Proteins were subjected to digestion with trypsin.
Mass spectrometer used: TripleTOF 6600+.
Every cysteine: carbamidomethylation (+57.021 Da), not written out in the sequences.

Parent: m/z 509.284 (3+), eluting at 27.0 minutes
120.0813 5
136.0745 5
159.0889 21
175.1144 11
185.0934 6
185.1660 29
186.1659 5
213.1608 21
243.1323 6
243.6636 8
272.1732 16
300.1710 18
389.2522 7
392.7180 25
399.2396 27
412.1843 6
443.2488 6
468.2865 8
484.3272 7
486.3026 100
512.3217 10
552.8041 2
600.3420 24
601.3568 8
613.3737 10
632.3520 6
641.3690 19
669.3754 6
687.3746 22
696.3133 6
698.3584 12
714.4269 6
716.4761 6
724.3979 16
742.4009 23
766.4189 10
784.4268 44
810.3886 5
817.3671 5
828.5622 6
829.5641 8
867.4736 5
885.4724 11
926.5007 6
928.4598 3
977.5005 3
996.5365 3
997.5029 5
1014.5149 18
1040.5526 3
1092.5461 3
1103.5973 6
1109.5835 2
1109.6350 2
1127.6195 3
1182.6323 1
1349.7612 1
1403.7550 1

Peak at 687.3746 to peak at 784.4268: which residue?
A difference of 97.0522 is observed; it matches proline (P), residue mass 97.0528.

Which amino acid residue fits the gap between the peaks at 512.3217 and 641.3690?
Difference 129.0473, in line with glutamate (E) (residue mass 129.0426).

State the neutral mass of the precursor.
Neutral mass = 3 × (m/z − 1.00728) = 1524.830 Da.

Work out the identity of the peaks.
- y3+, 389.25
- y4+, 486.30
- y5+, 600.34
- y6+, 687.37
- y7+, 784.43
- y7++, 392.72
- y8+, 885.47
- y8++, 443.25
- y9+, 1014.51
- y10+, 1127.62
- b2+, 213.16
- b3+, 399.24
- b4+, 512.32
- b5+, 641.37
- b6+, 742.40
- b8+, 926.50
- b9+, 1040.55
- y4-H2O+, 468.29
- y6-H2O+, 669.38
- y7-H2O+, 766.42
- y8-H2O+, 867.47
- y9-NH3+, 997.50
- y10-H2O+, 1109.58
- y12-NH3++, 698.36
- b6-H2O+, 724.40
- a2+, 185.17
- a4+, 484.33
- a5+, 613.37
- internal-PS, 185.09
- internal-LE, 243.13
- internal-WL-CO, 272.17
- internal-WL, 300.17
- W immonium, 159.09

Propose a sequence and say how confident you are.
LVWLETPSNPTLR (0.99)

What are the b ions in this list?
b2, b3, b4, b5, b6, b8 and b9.

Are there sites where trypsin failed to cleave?
It has none.